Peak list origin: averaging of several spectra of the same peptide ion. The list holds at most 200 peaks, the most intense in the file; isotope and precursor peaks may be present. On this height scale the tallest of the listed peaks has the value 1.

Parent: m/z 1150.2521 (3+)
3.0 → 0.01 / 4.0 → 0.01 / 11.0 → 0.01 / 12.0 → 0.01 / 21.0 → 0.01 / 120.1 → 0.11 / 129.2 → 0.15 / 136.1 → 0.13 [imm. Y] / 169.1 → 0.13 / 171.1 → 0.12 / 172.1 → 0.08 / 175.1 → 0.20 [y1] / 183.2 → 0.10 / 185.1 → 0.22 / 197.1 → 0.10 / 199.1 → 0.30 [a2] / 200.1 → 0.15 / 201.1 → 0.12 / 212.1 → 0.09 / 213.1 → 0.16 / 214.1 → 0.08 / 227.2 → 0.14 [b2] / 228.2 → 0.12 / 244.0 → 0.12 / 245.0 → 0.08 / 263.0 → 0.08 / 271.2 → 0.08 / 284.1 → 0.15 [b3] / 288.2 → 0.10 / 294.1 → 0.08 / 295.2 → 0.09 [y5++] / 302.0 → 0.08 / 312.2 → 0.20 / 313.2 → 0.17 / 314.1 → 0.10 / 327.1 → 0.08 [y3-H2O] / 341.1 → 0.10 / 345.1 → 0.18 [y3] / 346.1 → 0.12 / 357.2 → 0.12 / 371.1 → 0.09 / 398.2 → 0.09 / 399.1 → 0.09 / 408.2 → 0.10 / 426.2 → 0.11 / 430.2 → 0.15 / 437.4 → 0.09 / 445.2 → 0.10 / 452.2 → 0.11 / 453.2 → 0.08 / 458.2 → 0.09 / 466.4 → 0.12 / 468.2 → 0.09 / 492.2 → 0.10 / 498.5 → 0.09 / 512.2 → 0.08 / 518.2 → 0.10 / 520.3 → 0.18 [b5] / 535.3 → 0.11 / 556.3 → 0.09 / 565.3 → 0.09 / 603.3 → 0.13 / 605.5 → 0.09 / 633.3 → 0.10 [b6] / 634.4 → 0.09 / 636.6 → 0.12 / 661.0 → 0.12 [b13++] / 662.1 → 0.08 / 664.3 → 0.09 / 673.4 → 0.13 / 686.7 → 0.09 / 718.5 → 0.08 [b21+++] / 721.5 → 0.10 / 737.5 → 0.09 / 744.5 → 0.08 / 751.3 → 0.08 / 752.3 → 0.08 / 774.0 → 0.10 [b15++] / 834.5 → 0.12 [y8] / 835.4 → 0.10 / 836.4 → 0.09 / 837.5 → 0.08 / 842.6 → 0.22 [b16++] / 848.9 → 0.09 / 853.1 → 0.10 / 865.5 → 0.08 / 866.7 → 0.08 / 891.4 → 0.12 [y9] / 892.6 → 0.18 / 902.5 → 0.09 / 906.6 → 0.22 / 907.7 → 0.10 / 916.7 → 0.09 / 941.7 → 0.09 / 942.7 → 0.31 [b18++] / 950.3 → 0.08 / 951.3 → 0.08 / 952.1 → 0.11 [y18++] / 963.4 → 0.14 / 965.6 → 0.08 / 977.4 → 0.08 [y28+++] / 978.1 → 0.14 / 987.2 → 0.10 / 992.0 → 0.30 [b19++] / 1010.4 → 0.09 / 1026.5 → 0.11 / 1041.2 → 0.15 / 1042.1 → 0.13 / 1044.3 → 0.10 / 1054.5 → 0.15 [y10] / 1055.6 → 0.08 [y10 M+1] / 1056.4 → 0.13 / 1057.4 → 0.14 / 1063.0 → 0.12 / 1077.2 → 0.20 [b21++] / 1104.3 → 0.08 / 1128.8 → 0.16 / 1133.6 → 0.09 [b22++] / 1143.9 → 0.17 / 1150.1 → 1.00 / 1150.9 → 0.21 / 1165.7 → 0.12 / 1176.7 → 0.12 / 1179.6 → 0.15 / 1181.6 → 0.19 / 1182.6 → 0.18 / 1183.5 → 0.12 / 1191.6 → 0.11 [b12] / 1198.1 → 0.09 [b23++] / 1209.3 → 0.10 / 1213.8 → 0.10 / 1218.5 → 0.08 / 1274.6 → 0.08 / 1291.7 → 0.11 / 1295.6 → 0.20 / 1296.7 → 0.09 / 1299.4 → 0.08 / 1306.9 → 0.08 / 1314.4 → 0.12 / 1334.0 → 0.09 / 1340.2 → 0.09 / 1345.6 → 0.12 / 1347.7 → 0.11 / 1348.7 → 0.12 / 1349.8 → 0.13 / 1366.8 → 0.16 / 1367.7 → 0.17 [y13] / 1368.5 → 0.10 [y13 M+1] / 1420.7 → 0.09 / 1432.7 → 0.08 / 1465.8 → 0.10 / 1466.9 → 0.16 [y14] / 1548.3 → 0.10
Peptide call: ILGVHIM(+15.99)APN(+0.98)AGEIIHEAVVALQ(+0.98)YGASSEDVAR
Confidence: secure
Mods: oxidation on M7, deamidation on N10 and deamidation on Q23
Calculated monoisotopic mass: 3447.7344 Da
Matched intensity: 23%
Backbone bonds with an ion: 19 of 32
Residues the ladder does not order: V4-H5, M7-G12, E17-A18, A26-S28, E29-D30, V31-A32

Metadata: The sample was prepared from Zea mays. Dissociation method: HCD. Fragment masses are of low resolution, good to about 0.5 m/z.